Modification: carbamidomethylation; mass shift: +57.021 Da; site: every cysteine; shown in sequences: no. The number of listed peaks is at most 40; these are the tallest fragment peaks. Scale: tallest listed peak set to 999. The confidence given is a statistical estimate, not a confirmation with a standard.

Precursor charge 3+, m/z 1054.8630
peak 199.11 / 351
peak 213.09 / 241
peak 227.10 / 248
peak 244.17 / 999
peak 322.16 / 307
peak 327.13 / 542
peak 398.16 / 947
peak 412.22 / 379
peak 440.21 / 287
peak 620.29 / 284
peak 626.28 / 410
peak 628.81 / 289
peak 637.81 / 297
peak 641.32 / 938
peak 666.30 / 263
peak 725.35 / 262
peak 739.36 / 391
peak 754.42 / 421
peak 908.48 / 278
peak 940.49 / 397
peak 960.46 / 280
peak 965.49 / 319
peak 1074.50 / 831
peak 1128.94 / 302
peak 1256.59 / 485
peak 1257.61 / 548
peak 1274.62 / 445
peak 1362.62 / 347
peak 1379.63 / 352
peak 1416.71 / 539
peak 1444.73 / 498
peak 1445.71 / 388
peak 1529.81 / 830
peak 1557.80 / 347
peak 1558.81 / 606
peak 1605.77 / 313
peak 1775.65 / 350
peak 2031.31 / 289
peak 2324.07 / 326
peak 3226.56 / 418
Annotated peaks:
internal PE-CO	199.11
internal PD	213.09
internal PE	227.10
y2	244.17
a2	322.16
internal PDN	327.13
internal PNAD	398.16
y4-H2O	412.22
b4	620.29
internal PDNIAD	626.28
b10-H2O 2+	628.81
b10 2+	637.81
y6	641.32
y7	754.42
b8	1074.50
b10	1274.62
b12	1444.73
a13	1529.81
b13	1557.80
b13 13C	1558.81
y15	1605.77
Best hit: YWNRPIEDLSVALPEPDNIADLPNADPK (90%)
Modifications: none
Formula: C142H216N36O46
Error: +0.1 ppm
Intensity explained: 61%
Bonds covered: 8 of 27
Protein: dynamin GTPase (MMYC01_204436, A0A175W5Q6)
Location: 588-615
Stretches of unproven order: Y1-R4, P5-D8, L9-S10, V11-A12, P14-D21, P23-D26, P27-K28

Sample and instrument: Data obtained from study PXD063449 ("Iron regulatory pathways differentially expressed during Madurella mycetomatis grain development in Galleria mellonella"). Species of origin: Madurella mycetomatis. Sample details: strain: MM55; material: mycelia; treatment: iron limitation; time: 7 days; medium: iron-deplete yeast nitrogen base with glucose and glutamine, pH 6.5; extract: SDS lysate, FASP tryptic digest. Peptides were produced with trypsin as the protease. Instrument: Q Exactive (fragmentation by HCD).